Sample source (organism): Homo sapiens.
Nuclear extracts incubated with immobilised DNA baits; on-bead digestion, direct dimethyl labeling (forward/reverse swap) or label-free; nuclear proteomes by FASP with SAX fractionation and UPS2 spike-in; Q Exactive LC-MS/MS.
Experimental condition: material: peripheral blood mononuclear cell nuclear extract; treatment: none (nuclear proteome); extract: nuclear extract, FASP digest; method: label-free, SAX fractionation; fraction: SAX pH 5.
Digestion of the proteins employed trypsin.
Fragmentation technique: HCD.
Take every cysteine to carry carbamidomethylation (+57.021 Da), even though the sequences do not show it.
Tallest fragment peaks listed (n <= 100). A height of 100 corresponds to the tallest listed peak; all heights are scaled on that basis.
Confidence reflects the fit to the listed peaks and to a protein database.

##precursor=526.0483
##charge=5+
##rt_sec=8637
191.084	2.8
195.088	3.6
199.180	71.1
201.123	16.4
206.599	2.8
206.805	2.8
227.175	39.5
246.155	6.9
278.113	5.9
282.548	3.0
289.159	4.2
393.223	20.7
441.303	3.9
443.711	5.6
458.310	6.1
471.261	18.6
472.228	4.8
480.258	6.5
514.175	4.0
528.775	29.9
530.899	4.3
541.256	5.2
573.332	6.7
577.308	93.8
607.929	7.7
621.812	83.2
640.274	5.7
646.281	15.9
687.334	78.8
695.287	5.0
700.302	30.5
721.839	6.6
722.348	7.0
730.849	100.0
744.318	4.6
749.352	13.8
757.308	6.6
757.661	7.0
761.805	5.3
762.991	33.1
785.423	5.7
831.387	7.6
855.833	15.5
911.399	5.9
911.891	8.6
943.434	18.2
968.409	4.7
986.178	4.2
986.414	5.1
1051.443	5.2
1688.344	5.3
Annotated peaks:
* 195.09 = int HG
* 199.18 = a2
* 227.18 = b2
* 246.16 = y2
* 278.11 = int YN
* 289.16 = y5^2
* 393.22 = y3
* 443.71 = y8^2
* 472.23 = y9^2
* 480.26 = y4
* 577.31 = y5
* 607.93 = y16^3
* 700.30 = y18^3
* 749.35 = y7
* 762.99 = y20^3
* 831.39 = y15^2
* 911.40 = y16^2
* 943.43 = y9
* 968.41 = y17^2
Possible peptides:
#1 ILIGMYNCAHEMLHGHGDPSFAR	99%
Molecular formula: C114H172N34O32S3
Share of listed intensity explained: 44%
Source protein: Nck-associated protein 1-like (NCKAP1L, P55160)
Observed mass: 2625.205 Da